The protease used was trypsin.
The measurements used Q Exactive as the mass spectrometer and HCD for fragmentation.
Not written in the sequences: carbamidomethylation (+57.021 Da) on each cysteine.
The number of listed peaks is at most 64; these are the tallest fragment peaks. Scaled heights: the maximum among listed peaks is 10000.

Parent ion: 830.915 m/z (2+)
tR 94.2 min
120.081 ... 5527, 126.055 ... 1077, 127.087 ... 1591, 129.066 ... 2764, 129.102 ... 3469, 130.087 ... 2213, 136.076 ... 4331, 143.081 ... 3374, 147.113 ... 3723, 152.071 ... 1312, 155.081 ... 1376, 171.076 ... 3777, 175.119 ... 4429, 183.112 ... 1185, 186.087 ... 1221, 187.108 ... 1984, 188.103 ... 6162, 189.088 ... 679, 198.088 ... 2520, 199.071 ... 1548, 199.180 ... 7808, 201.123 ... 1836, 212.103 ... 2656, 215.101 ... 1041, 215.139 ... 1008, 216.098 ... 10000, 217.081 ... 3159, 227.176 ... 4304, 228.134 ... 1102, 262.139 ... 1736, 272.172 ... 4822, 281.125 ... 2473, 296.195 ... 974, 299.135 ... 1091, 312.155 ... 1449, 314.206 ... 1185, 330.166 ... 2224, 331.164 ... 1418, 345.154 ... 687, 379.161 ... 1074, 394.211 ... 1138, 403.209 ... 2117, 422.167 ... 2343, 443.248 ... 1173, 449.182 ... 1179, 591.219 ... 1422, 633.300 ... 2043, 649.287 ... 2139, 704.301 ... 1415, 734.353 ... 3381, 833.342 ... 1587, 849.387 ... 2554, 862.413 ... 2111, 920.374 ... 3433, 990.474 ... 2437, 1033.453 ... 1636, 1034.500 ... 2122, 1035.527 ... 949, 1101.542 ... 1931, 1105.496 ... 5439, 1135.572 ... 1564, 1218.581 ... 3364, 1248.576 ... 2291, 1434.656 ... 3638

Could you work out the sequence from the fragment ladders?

In neutral form, the 2+ precursor at m/z 830.915 has a mass of 1659.815 Da.

y ladder from the C-terminus, baseline water + proton = 19.018:
y1 175.119: +156.101 = R
y2 272.172: +97.053 = P
y3 403.209: +131.037 = M
y5 633.300: +230.091 = a gap that fits E + T, or M + V (order open)
y6 734.353: +101.053 = T
y7 862.413: +128.060 = Q
y8 990.474: +128.061 = Q
y9 1105.496: +115.022 = D
y10 1218.581: +113.085 = L/I
y12 1434.656: +216.075 = a gap that fits D + T, or E + S (order open)
Delta mass, final y ion to intact peptide (MH+): 226.17 = perhaps L/I + L/I

We read the b series from the N-terminus, starting from a proton (1.007):
b2 227.176: +226.169 = perhaps L/I + L/I
b3 314.206: +87.030 = S
b4 443.248: +129.042 = E

The steps fix <gap 226.169>SELDQQT<gap 230.091>MPR, where a mass stands for residues that they leave open. Mass does not tell L from I, so L stands for either.

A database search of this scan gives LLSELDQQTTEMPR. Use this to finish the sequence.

LL weighs 226.168, for the gap of 226.169.
TE weighs 230.090, for the gap of 230.091.
The peptide's calculated mass is 1659.814 Da.

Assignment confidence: confident, 99%
Matched peaks: 199.180 [a2] | 1105.496 [y9] | 272.172 [y2] | 175.119 [y1] | 227.176 [b2] | 1434.656 [y12] | 734.353 [y6] | 1218.581 [y10] | 990.474 [y8] | 330.166 [internal LSE] | 403.209 [y3] | 862.413 [y7] | 633.300 [y5] | 312.155 [internal LSE-H2O] | 331.164 [internal QTT] | 314.206 [b3] | 443.248 [b4] | 296.195 [b3-H2O]